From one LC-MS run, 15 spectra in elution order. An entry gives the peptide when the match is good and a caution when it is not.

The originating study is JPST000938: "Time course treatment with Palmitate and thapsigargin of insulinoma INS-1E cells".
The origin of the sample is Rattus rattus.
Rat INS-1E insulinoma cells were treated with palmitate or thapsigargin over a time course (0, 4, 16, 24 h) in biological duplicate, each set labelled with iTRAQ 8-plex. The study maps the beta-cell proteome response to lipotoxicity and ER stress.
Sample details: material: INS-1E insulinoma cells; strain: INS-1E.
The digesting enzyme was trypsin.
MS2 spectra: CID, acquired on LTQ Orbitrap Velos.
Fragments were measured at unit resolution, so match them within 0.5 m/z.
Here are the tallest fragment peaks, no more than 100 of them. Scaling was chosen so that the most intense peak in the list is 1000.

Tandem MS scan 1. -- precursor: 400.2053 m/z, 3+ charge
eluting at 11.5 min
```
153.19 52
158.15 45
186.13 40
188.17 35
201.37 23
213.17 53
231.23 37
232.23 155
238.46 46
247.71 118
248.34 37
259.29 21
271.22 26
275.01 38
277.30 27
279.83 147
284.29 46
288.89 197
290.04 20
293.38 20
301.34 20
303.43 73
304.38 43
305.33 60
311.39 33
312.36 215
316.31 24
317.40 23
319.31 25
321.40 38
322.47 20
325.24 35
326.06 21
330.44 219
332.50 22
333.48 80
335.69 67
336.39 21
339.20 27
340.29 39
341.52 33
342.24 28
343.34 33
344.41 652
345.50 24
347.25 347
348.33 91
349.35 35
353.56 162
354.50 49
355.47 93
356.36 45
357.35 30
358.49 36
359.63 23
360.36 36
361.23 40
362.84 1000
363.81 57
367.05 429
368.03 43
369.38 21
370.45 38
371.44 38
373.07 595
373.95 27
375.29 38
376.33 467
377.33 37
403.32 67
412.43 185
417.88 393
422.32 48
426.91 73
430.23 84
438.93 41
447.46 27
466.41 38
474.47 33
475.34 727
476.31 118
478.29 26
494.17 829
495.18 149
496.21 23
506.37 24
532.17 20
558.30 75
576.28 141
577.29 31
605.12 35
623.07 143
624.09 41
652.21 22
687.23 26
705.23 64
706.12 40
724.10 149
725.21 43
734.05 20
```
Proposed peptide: [iTRAQ8plex]-AVTEM[Oxidation]N[Deamidated]GR
Estimated confidence: near certain
Monoisotopic mass: 1197.5966 Da
Annotation: [(232.23, "y2"), (247.71, "y4++"), (288.89, "b3++"), (312.36, "y5++"), (344.41, "b4-H2O++"), (347.25, "y3"), (353.56, "b4++ or y6-H2O++"), (362.84, "y6++"), (376.33, "b1"), (377.33, "b1 13C"), (412.43, "y7++"), (417.88, "b5-H2O++"), (475.34, "b2"), (476.31, "b2 13C"), (494.17, "y4"), (495.18, "y4 13C"), (576.28, "b3"), (577.29, "b3 13C"), (623.07, "y5"), (624.09, "y5 13C"), (724.10, "y6"), (725.21, "y6 13C")]

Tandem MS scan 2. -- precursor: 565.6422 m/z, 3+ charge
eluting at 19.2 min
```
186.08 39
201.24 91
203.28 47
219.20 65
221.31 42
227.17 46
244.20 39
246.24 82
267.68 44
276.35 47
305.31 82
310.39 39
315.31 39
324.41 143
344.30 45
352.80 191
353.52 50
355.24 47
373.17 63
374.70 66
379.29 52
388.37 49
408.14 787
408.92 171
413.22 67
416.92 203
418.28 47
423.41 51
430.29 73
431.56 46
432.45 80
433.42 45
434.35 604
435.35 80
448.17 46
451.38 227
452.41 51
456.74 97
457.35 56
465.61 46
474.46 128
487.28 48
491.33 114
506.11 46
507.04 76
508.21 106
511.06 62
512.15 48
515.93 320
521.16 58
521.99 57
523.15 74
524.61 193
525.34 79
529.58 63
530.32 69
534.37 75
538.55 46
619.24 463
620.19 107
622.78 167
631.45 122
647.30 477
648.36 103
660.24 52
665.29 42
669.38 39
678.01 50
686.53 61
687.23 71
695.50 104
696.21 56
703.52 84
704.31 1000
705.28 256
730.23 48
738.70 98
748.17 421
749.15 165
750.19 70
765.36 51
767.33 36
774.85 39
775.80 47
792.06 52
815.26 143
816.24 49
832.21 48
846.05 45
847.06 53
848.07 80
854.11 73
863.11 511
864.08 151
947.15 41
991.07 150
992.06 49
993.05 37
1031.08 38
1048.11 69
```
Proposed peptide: [iTRAQ8plex]-EGQEDQGLT[Dehydrated]K[iTRAQ8plex]
Estimated confidence: very likely
Monoisotopic mass: 1693.9096 Da
Annotation: [(246.24, "b2++"), (324.41, "y3++"), (352.80, "y4++"), (416.92, "y5++"), (434.35, "b1"), (435.35, "b1 13C"), (451.38, "y1"), (452.41, "y1 13C"), (474.46, "y6++"), (491.33, "b2"), (515.93, "b7-H2O++"), (524.61, "b7++"), (534.37, "y2"), (619.24, "b3"), (620.19, "b3 13C"), (631.45, "y9++"), (647.30, "y3"), (648.36, "y3 13C"), (704.31, "y4"), (705.28, "y4 13C"), (748.17, "b4"), (749.15, "b4 13C"), (863.11, "b5"), (864.08, "b5 13C")]

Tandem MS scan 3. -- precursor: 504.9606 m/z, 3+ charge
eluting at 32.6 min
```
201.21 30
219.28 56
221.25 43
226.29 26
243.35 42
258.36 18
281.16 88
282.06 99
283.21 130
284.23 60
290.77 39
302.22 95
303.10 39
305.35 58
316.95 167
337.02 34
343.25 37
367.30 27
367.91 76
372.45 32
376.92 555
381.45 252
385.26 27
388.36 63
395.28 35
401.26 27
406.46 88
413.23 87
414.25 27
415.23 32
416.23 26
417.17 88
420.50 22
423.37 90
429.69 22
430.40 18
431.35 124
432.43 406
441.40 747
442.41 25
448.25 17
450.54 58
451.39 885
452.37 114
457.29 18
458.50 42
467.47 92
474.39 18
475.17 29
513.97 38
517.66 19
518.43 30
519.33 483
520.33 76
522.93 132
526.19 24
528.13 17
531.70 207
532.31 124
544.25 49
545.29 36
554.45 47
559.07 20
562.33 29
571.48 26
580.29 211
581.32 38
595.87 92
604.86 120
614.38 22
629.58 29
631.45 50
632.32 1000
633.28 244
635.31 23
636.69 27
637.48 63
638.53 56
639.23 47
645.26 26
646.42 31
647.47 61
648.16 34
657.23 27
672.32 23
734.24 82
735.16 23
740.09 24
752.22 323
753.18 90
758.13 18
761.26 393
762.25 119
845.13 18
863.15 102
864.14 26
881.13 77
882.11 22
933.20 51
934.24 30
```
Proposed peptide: [iTRAQ8plex]-TLIEN[Deamidated]GEK[iTRAQ8plex]
Estimated confidence: very likely
Monoisotopic mass: 1511.8656 Da
Annotation: [(376.92, "y4++"), (381.45, "b4++"), (441.40, "y5++"), (451.39, "y1"), (452.37, "y1 13C"), (467.47, "b6++"), (519.33, "b2"), (520.33, "b2 13C"), (522.93, "b7-H2O++"), (531.70, "b7++"), (580.29, "y2"), (581.32, "y2 13C"), (632.32, "b3"), (633.28, "b3 13C"), (752.22, "y4"), (753.18, "y4 13C"), (761.26, "b4"), (762.25, "b4 13C")]

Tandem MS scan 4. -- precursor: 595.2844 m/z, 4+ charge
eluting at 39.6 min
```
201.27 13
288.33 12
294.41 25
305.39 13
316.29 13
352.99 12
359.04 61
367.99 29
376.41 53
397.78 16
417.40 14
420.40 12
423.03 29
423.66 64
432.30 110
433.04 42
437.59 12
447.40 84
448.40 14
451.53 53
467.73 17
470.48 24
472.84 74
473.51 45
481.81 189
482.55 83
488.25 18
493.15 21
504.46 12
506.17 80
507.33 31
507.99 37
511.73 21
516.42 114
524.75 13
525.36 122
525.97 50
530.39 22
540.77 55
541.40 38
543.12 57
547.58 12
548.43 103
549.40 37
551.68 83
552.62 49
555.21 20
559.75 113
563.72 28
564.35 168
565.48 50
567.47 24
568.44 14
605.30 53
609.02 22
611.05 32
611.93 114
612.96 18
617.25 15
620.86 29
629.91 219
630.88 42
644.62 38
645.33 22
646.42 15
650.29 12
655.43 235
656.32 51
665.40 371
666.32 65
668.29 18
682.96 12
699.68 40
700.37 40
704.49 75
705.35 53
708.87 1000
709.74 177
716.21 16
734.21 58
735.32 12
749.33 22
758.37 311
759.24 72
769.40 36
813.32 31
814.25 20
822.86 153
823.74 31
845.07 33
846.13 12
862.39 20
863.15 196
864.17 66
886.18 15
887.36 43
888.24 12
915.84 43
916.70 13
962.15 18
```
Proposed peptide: [iTRAQ8plex]-AATGEEVSAEDLGGADLH[Oxidation]C[Carbamidomethyl]R
Estimated confidence: likely
Annotation: [(376.41, "b1"), (432.30, "b6++"), (447.40, "b2"), (448.40, "b2 13C"), (481.81, "b7++"), (525.36, "b8++"), (530.39, "b3-H2O"), (548.43, "b3"), (549.40, "b3 13C"), (629.91, "y11++"), (665.40, "y12++"), (708.87, "y13++"), (758.37, "y14++"), (769.40, "y6-H2O"), (822.86, "y15++ or b15-H2O++")]

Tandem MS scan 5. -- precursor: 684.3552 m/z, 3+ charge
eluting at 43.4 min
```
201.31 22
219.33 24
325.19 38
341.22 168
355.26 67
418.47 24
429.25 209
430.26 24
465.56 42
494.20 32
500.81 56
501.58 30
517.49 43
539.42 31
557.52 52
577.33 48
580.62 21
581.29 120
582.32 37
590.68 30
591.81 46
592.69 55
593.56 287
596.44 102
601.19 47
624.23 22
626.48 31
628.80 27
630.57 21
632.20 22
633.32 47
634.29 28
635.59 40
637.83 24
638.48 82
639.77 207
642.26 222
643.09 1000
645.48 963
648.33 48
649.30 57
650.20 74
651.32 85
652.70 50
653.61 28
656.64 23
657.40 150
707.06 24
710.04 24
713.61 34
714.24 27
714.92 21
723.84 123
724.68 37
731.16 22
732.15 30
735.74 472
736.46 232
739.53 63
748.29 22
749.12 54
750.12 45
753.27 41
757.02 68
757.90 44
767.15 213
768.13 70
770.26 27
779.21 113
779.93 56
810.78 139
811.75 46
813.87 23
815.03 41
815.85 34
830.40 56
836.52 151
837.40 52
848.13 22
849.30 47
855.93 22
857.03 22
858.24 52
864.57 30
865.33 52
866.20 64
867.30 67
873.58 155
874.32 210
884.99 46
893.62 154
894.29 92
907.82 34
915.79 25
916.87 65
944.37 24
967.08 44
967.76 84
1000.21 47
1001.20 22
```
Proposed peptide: [iTRAQ8plex]-SFVDK[iTRAQ8plex]VGESNN[Deamidated]M[Oxidation]V
Estimated confidence: likely
Alternative assignments: [iTRAQ8plex]-SFVDK[iTRAQ8plex]VGESN[Deamidated]NM[Oxidation]V, long shot
The fragments leave the site open.
Annotation under the best match: [(494.20, "y4"), (539.42, "b2"), (581.29, "y5"), (582.32, "y5 13C"), (593.56, "b5++"), (638.48, "b3"), (643.09, "b6++"), (735.74, "b8++"), (767.15, "y7"), (768.13, "y7 13C"), (836.52, "b10++"), (894.29, "b11++"), (967.76, "b12++")]

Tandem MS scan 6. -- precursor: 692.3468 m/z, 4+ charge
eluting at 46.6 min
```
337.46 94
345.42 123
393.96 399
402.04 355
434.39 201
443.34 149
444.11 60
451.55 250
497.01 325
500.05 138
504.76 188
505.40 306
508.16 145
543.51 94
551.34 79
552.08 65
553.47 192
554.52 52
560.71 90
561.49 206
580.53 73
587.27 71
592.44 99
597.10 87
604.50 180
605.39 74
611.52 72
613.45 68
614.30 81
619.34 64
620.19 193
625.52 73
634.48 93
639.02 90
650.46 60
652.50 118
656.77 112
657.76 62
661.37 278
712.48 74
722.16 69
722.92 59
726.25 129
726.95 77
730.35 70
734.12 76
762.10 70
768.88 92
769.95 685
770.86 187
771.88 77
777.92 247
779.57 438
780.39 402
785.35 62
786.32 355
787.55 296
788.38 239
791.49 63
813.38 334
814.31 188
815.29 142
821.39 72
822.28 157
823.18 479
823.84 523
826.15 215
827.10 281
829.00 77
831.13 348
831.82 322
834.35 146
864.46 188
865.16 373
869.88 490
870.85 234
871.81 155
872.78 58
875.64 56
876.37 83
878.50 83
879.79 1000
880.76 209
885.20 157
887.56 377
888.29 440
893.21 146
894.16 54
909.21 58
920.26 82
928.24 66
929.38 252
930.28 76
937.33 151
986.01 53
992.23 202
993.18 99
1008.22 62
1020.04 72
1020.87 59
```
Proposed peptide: no peptide assigned

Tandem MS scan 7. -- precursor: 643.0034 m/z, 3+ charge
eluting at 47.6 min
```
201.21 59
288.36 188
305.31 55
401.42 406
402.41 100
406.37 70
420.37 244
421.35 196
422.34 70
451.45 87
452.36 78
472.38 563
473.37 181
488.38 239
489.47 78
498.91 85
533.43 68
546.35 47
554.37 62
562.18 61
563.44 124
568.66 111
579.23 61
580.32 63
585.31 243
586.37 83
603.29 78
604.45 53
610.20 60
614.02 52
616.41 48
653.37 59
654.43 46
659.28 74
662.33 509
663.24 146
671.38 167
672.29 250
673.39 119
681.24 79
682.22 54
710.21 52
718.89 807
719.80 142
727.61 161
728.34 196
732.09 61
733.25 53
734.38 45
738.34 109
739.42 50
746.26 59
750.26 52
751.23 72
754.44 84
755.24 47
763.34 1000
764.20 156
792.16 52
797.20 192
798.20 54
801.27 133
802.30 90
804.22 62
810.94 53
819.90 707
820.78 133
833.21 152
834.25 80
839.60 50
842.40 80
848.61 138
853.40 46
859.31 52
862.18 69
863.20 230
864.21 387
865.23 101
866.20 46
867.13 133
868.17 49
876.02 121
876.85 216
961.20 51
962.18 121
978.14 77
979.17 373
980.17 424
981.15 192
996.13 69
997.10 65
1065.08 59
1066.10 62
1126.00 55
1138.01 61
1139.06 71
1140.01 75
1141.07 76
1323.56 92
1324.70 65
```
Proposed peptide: [iTRAQ8plex]-TSSTGEEEESLAILR with an M+1 precursor
Estimated confidence: near certain
Monoisotopic mass: 1924.9896 Da
Annotation: [(288.36, "y2"), (401.42, "y3 or y7++"), (406.37, "b1"), (472.38, "y4"), (473.37, "y4 13C"), (498.91, "b7++"), (563.44, "b8++"), (580.32, "b3"), (585.31, "y5"), (586.37, "y5 13C"), (662.33, "b10-H2O++"), (671.38, "b10++"), (672.29, "y6"), (673.39, "y6 13C"), (718.89, "b11-H2O++"), (728.34, "b11++"), (738.34, "b5"), (739.42, "b5 13C"), (754.44, "b12-H2O++"), (763.34, "b12++"), (819.90, "b13++"), (876.85, "b14++"), (1323.56, "b10-H2O"), (1324.70, "b10-H2O 13C")]

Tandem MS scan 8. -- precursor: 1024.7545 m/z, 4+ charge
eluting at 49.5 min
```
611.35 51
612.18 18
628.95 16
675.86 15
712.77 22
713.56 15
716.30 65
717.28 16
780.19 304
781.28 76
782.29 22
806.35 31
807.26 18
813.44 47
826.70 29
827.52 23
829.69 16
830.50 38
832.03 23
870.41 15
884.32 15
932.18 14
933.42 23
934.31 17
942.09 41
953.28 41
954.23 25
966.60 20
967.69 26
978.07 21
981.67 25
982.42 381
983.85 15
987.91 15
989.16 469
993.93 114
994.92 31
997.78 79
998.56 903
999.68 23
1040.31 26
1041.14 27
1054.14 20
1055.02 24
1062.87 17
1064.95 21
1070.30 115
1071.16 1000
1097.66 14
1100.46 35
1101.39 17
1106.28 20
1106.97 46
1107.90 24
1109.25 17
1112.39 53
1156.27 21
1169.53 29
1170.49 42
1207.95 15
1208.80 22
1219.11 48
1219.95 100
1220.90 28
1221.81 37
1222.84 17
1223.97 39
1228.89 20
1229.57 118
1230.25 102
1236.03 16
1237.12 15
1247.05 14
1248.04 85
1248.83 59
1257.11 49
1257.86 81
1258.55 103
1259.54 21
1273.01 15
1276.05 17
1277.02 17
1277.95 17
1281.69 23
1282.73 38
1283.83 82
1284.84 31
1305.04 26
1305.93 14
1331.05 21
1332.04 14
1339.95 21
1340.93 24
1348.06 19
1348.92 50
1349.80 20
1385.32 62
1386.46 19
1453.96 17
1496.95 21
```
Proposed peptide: no reliable match

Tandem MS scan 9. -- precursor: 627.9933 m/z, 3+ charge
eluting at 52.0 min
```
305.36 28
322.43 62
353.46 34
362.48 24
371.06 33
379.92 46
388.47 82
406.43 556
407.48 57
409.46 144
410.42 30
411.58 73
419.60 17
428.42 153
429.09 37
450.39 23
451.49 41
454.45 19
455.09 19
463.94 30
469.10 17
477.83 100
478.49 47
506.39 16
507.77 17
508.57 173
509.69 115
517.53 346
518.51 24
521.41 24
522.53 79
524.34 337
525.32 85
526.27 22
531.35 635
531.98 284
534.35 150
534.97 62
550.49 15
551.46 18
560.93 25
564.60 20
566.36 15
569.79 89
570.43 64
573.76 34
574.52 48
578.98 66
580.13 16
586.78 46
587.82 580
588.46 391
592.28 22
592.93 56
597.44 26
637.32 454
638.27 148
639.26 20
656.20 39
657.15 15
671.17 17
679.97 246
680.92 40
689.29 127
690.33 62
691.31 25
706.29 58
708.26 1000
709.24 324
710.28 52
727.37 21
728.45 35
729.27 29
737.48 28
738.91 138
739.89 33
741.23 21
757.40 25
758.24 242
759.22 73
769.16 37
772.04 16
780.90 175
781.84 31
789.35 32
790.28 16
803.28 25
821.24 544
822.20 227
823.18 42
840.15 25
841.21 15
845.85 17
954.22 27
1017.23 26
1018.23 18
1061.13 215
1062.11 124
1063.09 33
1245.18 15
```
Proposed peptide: [iTRAQ8plex]-TPADC[Carbamidomethyl]P[Oxidation]VIAIDSFR
Estimated confidence: likely
Annotation: [(406.43, "b1"), (407.48, "b1 13C"), (409.46, "y3"), (410.42, "y3 13C"), (517.53, "y9++"), (524.34, "y4"), (525.32, "y4 13C"), (531.35, "b7++"), (587.82, "b8++"), (597.44, "y10++"), (637.32, "y5"), (638.27, "y5 13C"), (679.97, "b10++"), (689.29, "b4"), (708.26, "y6"), (709.24, "y6 13C"), (738.91, "y13++"), (780.90, "b12++"), (821.24, "y7"), (822.20, "y7 13C")]

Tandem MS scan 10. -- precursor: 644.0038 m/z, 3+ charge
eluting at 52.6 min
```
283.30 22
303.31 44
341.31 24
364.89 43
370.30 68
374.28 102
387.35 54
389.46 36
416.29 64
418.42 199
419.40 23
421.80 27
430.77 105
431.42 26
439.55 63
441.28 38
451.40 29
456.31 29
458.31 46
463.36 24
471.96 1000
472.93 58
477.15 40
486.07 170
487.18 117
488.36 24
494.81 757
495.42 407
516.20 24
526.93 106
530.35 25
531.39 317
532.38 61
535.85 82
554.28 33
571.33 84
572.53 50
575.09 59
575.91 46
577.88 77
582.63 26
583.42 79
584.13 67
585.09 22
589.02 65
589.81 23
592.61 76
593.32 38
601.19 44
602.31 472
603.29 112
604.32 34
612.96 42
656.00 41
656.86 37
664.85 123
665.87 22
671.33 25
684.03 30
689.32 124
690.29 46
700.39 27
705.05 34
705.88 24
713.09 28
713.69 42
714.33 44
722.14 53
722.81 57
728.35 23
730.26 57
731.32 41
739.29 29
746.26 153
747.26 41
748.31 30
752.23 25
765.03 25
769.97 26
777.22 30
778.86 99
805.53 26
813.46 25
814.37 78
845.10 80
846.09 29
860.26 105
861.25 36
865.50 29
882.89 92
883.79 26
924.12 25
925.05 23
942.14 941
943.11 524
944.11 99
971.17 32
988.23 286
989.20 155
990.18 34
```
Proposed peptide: [iTRAQ8plex]-LLASGNQPDQDIAHF
Estimated confidence: near certain
Monoisotopic mass: 1928.9899 Da
Annotation: [(374.28, "y3"), (418.42, "b1"), (419.40, "b1 13C"), (430.77, "b6++"), (471.96, "y8++"), (494.81, "b7++"), (531.39, "b2"), (532.38, "b2 13C"), (535.85, "y9++"), (602.31, "y5 or b3"), (664.85, "y12++ or b10++"), (689.32, "b4"), (690.29, "b4 13C"), (730.26, "y6"), (746.26, "b5"), (747.26, "b5 13C"), (778.86, "b12++"), (860.26, "b6"), (861.25, "b6 13C"), (882.89, "b14++"), (942.14, "y8"), (943.11, "y8 13C"), (988.23, "b7"), (989.20, "b7 13C")]

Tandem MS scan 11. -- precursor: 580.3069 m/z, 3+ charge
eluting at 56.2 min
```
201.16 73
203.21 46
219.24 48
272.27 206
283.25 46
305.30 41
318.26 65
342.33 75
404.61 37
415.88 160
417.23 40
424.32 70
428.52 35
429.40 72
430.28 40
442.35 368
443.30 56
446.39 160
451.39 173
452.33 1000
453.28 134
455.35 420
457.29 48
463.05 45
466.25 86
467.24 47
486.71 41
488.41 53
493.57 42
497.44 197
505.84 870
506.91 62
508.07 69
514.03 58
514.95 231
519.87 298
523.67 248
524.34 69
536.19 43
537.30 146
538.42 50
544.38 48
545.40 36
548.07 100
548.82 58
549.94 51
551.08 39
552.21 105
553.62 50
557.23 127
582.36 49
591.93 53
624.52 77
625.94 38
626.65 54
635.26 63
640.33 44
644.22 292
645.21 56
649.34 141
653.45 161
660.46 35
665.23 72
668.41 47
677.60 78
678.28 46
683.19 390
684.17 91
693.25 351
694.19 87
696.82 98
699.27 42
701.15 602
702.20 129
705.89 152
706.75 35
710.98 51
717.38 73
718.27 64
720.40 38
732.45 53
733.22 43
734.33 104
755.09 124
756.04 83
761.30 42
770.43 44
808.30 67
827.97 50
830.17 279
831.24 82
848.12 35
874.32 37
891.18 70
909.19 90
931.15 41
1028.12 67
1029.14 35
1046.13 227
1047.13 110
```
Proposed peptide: [iTRAQ8plex]-FLQDT[Dehydrated]FGSDGLPR
Estimated confidence: toss-up
Alternative assignments: [iTRAQ8plex]-FLQDTFGS[Dehydrated]DGLPR, long shot
The fragments leave the site open.
Annotation under the best match: [(272.27, "y2"), (442.35, "y4"), (443.30, "y4 13C"), (452.33, "b1"), (453.28, "b1 13C"), (466.25, "y9++"), (519.87, "b6++"), (523.67, "y10++"), (537.30, "a2"), (548.07, "b7++"), (557.23, "y5"), (644.22, "y6 or y12++"), (649.34, "b9++"), (693.25, "b3"), (694.19, "b3 13C"), (701.15, "y7"), (702.20, "y7 13C"), (734.33, "b11++"), (808.30, "b4")]

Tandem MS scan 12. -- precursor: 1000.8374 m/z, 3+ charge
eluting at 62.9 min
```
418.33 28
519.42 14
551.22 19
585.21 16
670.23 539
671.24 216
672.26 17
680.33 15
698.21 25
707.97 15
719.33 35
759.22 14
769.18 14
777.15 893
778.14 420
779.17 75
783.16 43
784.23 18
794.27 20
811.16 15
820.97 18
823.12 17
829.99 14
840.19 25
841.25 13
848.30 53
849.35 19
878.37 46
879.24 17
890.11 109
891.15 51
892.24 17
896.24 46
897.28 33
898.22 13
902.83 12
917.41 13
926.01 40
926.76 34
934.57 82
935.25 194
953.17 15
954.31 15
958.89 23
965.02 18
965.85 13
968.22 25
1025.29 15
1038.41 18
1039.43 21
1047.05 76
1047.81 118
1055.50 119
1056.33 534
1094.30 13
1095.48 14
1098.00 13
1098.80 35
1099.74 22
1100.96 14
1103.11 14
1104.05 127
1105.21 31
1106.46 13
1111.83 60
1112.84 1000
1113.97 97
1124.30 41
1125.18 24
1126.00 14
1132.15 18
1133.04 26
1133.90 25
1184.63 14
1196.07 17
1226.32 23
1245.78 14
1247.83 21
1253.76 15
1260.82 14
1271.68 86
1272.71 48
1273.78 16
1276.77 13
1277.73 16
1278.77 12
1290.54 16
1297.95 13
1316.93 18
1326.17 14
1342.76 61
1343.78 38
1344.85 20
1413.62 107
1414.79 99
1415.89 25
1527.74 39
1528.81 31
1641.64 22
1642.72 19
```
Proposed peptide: [iTRAQ8plex]-LTSLEEFM[Oxidation]AANNNLELIP[Oxidation]ESLC[Carbamidomethyl]R
Estimated confidence: toss-up
Annotation: [(418.33, "b1"), (719.33, "b4"), (777.15, "y6"), (778.14, "y6 13C"), (848.30, "b5"), (849.35, "b5 13C"), (878.37, "b13++"), (890.11, "y7"), (891.15, "y7 13C"), (926.01, "b14-H2O++"), (935.25, "b14++"), (1047.05, "b16-H2O++"), (1056.33, "b16++"), (1104.05, "b17-H2O++ or b17-NH3++"), (1112.84, "b17++"), (1124.30, "b7"), (1125.18, "b7 13C"), (1271.68, "b8"), (1272.71, "b8 13C"), (1413.62, "b10 or b22++"), (1527.74, "b11"), (1528.81, "b11 13C"), (1641.64, "b12"), (1642.72, "b12 13C")]

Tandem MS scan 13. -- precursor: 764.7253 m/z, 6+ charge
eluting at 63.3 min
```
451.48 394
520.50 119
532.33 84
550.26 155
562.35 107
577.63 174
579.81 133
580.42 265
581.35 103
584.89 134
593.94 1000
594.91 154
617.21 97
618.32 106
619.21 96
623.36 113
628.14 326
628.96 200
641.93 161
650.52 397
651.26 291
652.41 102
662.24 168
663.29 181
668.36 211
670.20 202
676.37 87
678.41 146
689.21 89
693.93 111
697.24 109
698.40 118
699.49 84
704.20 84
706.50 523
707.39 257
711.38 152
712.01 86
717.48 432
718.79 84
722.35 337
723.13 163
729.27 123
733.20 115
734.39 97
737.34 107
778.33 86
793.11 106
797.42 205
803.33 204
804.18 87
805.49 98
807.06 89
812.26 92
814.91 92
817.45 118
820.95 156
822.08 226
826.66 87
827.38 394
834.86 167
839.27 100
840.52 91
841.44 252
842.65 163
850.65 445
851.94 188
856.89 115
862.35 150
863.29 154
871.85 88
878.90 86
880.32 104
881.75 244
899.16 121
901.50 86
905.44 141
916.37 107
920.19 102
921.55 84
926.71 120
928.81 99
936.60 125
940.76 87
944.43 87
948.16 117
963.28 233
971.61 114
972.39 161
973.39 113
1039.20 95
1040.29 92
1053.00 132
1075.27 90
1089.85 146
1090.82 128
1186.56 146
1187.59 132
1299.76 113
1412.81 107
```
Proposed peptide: [iTRAQ8plex]-SGTIFDNFLITN[Deamidated]DEAYAEEFGNETWGVTK[iTRAQ8plex]AAEK[iTRAQ8plex] with an M+2 precursor
Estimated confidence: toss-up
Alternative assignments: [iTRAQ8plex]-SGTIFDNFLITNDEAYAEEFGNETWGVTK[iTRAQ8plex]AAEK[iTRAQ8plex] with an M+3 precursor, long shot; [iTRAQ8plex]-SGTIFDNFLITNDEAYAEEFGN[Deamidated]ETWGVTK[iTRAQ8plex]AAEK[iTRAQ8plex] with an M+2 precursor, long shot; [iTRAQ8plex]-SGTIFDN[Deamidated]FLITNDEAYAEEFGNETWGVTK[iTRAQ8plex]AAEK[iTRAQ8plex] with an M+2 precursor, long shot
A deamidated peptide is hard to tell from a heavier isotope of the unmodified one.
Annotation under the best match: [(451.48, "y1"), (550.26, "b3"), (580.42, "y2"), (581.35, "y2 13C"), (593.94, "b8++"), (650.52, "b9++"), (651.26, "y3"), (652.41, "y3 13C"), (663.29, "b4"), (706.50, "y8++"), (722.35, "y4"), (1186.56, "b8"), (1187.59, "b8 13C"), (1299.76, "b9"), (1412.81, "b10")]

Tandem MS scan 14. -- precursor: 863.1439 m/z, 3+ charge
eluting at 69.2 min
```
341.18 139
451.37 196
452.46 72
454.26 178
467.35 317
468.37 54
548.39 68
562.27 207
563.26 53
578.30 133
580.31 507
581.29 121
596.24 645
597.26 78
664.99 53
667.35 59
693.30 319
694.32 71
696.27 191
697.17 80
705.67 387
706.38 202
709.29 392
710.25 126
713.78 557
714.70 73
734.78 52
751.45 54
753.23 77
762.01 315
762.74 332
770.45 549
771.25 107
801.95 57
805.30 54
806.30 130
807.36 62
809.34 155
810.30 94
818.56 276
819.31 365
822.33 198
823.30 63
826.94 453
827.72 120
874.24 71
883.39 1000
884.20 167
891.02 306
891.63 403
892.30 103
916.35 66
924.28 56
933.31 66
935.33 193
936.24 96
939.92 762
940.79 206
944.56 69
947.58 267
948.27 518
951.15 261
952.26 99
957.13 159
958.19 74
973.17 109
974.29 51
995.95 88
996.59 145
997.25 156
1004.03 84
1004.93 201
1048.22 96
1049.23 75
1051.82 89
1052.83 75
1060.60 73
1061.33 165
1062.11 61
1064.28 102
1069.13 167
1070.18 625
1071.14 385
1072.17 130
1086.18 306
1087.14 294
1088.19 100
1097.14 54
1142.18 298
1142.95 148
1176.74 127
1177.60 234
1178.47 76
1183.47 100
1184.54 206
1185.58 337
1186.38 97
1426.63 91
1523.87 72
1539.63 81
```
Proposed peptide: [iTRAQ8plex]-AFM[Oxidation]TADLP[Oxidation]NELIELLEK[iTRAQ8plex]
Estimated confidence: toss-up
Annotation: [(451.37, "y1"), (452.46, "y1 13C"), (562.27, "y2-H2O"), (580.31, "y2"), (581.29, "y2 13C"), (693.30, "y3"), (694.32, "y3 13C"), (713.78, "b10++"), (753.23, "b4-H2O"), (770.45, "b11++"), (806.30, "y4"), (807.36, "y4 13C"), (826.94, "b12++"), (891.63, "b13++"), (935.33, "y5"), (936.24, "y5 13C"), (948.27, "b14++"), (1004.93, "b15++"), (1069.13, "b16++"), (1183.47, "b8"), (1426.63, "b10"), (1539.63, "b11")]

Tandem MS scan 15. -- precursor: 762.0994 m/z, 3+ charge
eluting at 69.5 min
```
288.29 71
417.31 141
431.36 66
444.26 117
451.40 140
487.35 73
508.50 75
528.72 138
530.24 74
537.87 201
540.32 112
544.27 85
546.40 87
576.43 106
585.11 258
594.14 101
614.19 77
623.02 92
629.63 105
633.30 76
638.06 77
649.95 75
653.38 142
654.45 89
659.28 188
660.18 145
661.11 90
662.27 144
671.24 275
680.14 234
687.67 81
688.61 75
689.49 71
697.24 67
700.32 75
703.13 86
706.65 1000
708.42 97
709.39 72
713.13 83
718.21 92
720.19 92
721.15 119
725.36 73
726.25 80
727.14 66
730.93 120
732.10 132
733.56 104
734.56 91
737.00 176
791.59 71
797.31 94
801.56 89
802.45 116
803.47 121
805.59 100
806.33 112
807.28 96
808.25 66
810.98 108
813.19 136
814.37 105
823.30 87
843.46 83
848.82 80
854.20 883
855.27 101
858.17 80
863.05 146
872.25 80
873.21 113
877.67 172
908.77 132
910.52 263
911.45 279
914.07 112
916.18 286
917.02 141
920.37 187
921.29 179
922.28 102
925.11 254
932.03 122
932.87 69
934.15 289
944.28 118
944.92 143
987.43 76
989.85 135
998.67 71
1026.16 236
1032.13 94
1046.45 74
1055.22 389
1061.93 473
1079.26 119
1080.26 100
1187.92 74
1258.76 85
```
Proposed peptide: [iTRAQ8plex]-AAELIANSLATAGD[Dehydrated]GLIELR
Estimated confidence: very likely
Monoisotopic mass: 2283.2741 Da
Annotation: [(530.24, "y4"), (629.63, "b10++"), (680.14, "b11++"), (697.24, "y14-H2O++"), (700.32, "y6"), (706.65, "y14++ or b12-H2O++"), (797.31, "y7"), (854.20, "y8"), (855.27, "y8 13C"), (873.21, "b6"), (877.67, "b16++"), (925.11, "y9"), (987.43, "b7"), (1026.16, "y10"), (1055.22, "b19++")]